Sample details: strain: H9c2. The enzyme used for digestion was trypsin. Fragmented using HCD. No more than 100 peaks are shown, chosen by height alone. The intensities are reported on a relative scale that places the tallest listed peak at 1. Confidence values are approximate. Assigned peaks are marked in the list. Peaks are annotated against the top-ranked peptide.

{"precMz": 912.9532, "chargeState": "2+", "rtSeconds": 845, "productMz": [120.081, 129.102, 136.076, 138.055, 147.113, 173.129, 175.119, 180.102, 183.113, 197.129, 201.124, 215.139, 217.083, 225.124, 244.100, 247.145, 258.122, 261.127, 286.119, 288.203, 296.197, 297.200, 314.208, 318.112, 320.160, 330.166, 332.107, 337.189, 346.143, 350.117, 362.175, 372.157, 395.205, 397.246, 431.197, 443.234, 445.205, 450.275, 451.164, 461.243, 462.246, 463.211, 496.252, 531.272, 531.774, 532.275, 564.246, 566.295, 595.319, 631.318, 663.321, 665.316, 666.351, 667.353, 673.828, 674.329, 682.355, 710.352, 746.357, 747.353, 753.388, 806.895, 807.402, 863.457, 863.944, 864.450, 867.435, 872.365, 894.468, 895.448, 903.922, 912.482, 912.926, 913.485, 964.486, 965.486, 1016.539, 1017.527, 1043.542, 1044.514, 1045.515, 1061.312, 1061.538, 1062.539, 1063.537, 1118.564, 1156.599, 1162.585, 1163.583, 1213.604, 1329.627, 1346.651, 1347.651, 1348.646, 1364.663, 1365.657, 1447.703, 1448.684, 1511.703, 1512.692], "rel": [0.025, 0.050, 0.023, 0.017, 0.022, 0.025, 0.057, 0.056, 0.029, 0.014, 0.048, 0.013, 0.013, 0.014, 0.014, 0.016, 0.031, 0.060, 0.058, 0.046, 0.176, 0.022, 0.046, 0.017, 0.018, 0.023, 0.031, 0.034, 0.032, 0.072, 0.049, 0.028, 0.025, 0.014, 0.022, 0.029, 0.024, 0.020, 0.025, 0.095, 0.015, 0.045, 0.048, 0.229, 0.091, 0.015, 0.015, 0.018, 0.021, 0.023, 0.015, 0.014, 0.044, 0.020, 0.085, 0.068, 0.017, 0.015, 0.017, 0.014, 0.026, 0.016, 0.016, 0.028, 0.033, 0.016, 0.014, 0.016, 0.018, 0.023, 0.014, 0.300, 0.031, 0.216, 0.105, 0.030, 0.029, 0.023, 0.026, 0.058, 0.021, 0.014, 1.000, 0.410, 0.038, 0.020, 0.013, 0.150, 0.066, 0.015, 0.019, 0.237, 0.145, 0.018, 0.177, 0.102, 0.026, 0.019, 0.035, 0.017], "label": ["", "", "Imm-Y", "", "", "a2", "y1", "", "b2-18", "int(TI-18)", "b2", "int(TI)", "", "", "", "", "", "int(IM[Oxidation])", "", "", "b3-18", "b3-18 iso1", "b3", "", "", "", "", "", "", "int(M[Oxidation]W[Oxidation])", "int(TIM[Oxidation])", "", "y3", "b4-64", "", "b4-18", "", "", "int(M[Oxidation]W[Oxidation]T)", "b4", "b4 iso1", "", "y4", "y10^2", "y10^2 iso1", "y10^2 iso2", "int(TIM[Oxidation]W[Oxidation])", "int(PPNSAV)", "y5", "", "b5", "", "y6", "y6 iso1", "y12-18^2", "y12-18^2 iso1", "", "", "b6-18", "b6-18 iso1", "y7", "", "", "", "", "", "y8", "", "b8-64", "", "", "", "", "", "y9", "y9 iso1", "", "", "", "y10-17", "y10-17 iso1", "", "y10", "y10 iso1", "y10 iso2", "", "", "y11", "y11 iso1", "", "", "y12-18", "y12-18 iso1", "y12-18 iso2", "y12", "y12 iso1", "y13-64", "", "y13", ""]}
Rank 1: VTIM[Oxidation]W[Oxidation]TPPNSAVTGYR (0.90)
PTMs: oxidation on M4 and oxidation on W5
Chemical formula: C81H125N21O25S
Calculated monoisotopic mass: 1823.8876 Da
Error: +2.3 ppm
Share of listed intensity explained: 72%
Backbone bonds with an ion: 13 of 15
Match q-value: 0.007
Precursor neutral mass: 1823.892 Da
Stretches of unproven order: V1-T2, G14-Y15